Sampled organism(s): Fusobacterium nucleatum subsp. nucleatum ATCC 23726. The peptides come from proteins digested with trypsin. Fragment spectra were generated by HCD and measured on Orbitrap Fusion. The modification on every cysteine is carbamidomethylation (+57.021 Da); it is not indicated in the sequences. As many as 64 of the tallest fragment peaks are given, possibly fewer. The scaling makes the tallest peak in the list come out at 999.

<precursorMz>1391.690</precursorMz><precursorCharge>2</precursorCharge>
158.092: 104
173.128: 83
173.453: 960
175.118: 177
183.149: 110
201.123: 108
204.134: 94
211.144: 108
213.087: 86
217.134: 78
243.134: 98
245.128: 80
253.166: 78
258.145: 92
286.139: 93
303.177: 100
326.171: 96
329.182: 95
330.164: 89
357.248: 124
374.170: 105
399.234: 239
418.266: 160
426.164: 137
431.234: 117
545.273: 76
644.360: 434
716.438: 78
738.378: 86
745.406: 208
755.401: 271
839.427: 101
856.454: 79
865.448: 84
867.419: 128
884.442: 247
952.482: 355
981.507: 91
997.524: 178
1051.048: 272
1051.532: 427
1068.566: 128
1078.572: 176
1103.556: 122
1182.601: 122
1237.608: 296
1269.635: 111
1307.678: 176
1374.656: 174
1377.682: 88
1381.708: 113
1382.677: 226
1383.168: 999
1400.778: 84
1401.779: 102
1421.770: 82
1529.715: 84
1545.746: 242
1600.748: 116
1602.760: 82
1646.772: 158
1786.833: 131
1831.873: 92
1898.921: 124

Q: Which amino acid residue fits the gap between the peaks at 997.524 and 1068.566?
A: The two peaks differ by 71.042; this matches alanine (A), residue mass 71.037.

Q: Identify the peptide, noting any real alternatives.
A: RLENLEEIANSFEGVESSYAIQAGR
Match confidence: almost certain, 99%
Competing matches: n/a

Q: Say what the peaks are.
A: 158.092: y1-NH3, 175.118: y1, 243.134: int. LE, 253.166: b2-NH3, 286.139: int. EGV, 303.177: y3, 399.234: b3, 431.234: y4, 738.378: b6-NH3, 755.401: b6, 865.448: y8, 867.419: b7-NH3, 884.442: b7, 952.482: y9, 997.524: b8, 1051.532: b9-NH3, 1068.566: b9, 1182.601: b10, 1237.608: y12, 1269.635: b11, 1382.677: precursor-H2O++, 1383.168: precursor-NH3++, 1545.746: b13, 1600.748: y15, 1602.760: b14, 1898.921: y18

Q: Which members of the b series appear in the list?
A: b3, b6, b7, b8, b9, b10, b11, b13 and b14.

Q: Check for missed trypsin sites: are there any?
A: Missed cleavages: 1; C-terminal to R1.